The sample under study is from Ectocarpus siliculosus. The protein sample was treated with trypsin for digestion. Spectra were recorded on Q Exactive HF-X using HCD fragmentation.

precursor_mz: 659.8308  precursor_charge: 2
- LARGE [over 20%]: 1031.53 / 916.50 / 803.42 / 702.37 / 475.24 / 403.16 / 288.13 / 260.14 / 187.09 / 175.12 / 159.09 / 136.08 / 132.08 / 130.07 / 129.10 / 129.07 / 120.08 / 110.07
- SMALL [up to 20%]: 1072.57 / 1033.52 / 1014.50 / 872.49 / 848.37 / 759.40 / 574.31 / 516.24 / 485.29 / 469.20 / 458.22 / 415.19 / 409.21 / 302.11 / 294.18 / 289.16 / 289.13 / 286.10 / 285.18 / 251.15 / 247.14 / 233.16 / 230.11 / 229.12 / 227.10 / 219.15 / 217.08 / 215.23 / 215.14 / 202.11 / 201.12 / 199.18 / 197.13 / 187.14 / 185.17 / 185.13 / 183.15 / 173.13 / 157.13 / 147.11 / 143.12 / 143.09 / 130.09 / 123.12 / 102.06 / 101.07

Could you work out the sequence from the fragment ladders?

Charge 2+ and m/z 659.8308 put the neutral mass of the precursor at 1317.647 Da.

In the y series, reading runs from the C-terminus and begins at water plus a proton (19.018):
y1 175.12: +156.10 = R
y2 289.16: +114.04 = N
y3 475.24: +186.08 = W
y4 574.31: +99.07 = V
y5 702.37: +128.06 = Q
y6 803.42: +101.05 = T
y7 916.50: +113.08 = L/I
y8 1031.53: +115.03 = D
Last y -> MH+ (whole peptide): 287.12 = a gap (could be M + R, or T + W, in either order)

Starting from a proton (1.007), the b series reads from the N-terminus:
b2 288.13: +287.12 = a gap (could be M + R, or T + W, in either order)
b3 403.16: +115.03 = D
b4 516.24: +113.08 = L/I

From these steps alone: <287.12>DLTQVWNR. L is written for L/I.

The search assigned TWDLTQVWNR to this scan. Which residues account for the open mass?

287.12 = TW (calculated 287.127)
Its calculated mass is 1317.647 Da, and the precursor gives 1317.647.

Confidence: secure
Annotation: 175.12 -> y1 +R | 289.16 -> y2 +N | 475.24 -> y3 +W | 574.31 -> y4 +V | 702.37 -> y5 +Q | 803.42 -> y6 +T | 916.50 -> y7 +L | 1031.53 -> y8 +D | 288.13 -> b2 +TW | 403.16 -> b3 +D | 516.24 -> b4 +L | 1014.50 -> y8-NH3 | 260.14 -> a2 | 187.14 -> LT-CO internal | 197.13 -> LT-H2O internal | 201.12 -> DL-CO internal | 215.14 -> LT internal | 229.12 -> DL internal | 230.11 -> TQ internal | 302.11 -> WD internal | 101.07 -> immonium Q | 159.09 -> immonium W